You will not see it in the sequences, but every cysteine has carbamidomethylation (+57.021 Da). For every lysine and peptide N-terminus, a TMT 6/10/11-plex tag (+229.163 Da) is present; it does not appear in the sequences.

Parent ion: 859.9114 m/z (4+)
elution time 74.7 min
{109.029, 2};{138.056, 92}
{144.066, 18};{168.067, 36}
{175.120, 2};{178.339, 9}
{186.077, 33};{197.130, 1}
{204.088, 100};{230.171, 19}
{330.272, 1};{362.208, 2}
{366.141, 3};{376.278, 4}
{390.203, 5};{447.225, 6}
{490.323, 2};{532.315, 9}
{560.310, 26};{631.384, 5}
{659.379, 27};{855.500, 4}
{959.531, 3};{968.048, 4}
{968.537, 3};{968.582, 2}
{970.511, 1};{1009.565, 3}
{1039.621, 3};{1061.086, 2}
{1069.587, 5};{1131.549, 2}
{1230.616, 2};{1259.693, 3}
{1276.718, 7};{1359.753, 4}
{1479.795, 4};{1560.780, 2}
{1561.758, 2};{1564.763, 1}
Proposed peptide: CGLVPVLAENYN[+1501.5553]K
Confidence: 90%
Calculated monoisotopic mass: 3435.6255 Da | Precursor mass error: -2.6 ppm | Intensity explained: 91% | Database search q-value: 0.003 | Protein match: Serotransferrin (TF, P02787) | Organism: Homo sapiens | Neutral mass: 3435.616 Da | Order not shown by the fragments: P5-V6, E9-Y11
Annotated peaks:
{109.029, 2} (unknown);{138.056, 92} (HexNAc fragment)
{144.066, 18} (HexNAc fragment);{168.067, 36} (HexNAc-2H2O)
{175.120, 2} (unknown);{178.339, 9} (unknown)
{186.077, 33} (HexNAc-H2O);{197.130, 1} (int(VP))
{204.088, 100} (HexNAc);{230.171, 19} (whole tag)
{330.272, 1} (unknown);{362.208, 2} (a1)
{366.141, 3} (HexHexNAc);{376.278, 4} (y1)
{390.203, 5} (b1);{447.225, 6} (b2)
{490.323, 2} (y2);{532.315, 9} (a3)
{560.310, 26} (b3);{631.384, 5} (a4)
{659.379, 27} (b4);{855.500, 4} (b6)
{959.531, 3} (unknown);{968.048, 4} (Y0^2)
{968.537, 3} (unknown);{968.582, 2} (b7)
{970.511, 1} (unknown);{1009.565, 3} (unknown)
{1039.621, 3} (b8);{1061.086, 2} (unknown)
{1069.587, 5} (Y1^2);{1131.549, 2} (unknown)
{1230.616, 2} (unknown);{1259.693, 3} (y9-NH3)
{1276.718, 7} (y9);{1359.753, 4} (unknown)
{1479.795, 4} (unknown);{1560.780, 2} (unknown)
{1561.758, 2} (unknown);{1564.763, 1} (unknown)

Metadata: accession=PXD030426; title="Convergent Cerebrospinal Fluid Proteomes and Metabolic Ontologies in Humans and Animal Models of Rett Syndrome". Species listed for the study: Homo sapiens and Rattus norvegicus. Digest: trypsin. Instrument used: Orbitrap Fusion Lumos. Fragmentation used: HCD.